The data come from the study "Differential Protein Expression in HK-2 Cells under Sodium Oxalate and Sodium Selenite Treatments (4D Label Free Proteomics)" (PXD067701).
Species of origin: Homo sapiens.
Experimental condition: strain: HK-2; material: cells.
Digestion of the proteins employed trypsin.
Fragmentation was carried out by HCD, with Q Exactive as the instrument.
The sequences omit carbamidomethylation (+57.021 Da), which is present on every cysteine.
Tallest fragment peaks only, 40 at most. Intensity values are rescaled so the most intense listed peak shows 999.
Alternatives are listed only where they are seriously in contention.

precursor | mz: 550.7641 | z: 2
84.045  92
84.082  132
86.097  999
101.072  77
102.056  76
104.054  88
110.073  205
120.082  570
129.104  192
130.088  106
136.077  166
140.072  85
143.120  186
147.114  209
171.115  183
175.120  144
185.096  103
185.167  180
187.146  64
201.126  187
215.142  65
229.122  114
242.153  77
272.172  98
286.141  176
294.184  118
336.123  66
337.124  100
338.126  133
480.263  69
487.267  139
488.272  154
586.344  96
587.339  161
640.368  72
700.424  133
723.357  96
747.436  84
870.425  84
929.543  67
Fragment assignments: 120.082 imm(F); 147.114 y1; 129.104 y1-H2O; 84.082 imm(K-NH3); 294.184 y2; 130.088 y1-NH3; 723.357 y5; 84.045 imm(E-H2O); 870.425 y6; 102.056 a1; 480.263 y3
Shortlist:
1. ETFNEWFK, 0.90
PTMs: none | Formula: C53H69N11O15 | Precursor mass error: +14.7 ppm | Matched intensity: 28% | Bond coverage: 5 of 7 | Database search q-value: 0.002 | Protein: Nuclear pore complex protein Nup107 (NUP107, P57740) | Order not fixed by the main ion series: E1-T2, N4-E5